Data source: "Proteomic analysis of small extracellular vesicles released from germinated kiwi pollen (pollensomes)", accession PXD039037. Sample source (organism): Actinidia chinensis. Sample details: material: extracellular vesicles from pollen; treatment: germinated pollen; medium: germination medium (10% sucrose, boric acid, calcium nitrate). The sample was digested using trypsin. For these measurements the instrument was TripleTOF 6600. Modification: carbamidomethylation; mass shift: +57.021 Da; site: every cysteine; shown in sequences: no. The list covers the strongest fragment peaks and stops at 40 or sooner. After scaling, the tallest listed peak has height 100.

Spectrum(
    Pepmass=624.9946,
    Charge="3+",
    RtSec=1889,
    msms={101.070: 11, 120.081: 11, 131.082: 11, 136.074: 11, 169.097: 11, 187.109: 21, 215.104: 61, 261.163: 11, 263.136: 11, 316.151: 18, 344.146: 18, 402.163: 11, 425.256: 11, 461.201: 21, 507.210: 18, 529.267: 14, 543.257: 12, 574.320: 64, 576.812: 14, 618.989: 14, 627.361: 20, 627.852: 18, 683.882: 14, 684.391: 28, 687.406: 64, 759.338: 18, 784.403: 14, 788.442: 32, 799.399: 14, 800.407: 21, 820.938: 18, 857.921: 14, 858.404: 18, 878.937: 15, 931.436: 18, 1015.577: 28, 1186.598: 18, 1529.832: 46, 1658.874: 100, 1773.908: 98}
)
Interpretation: VDEYITHNLTLAEINK
Estimated confidence: firm, 99%
Other contenders: none
Formula: C83H133N21O28
Precursor mass error: -0.5 ppm
Matched intensity: 68%
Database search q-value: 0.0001
Measured neutral mass: 1871.962 Da
Residues whose order the peaks leave open: I5-H7, N8-L9, A12-I14, N15-K16
Peaks accounted for: [(131.082, "y2^2"), (136.074, "imm. Y"), (187.109, "a2"), (215.104, "b2"), (316.151, "a3"), (344.146, "b3"), (507.210, "b4"), (574.320, "y5"), (618.989, "precursor-H2O^3"), (683.882, "y12^2"), (687.406, "y6"), (788.442, "y7"), (820.938, "y14-H2O^2"), (858.404, "b7"), (878.937, "y15-NH3^2"), (1015.577, "y9"), (1529.832, "y13"), (1658.874, "y14"), (1773.908, "y15")]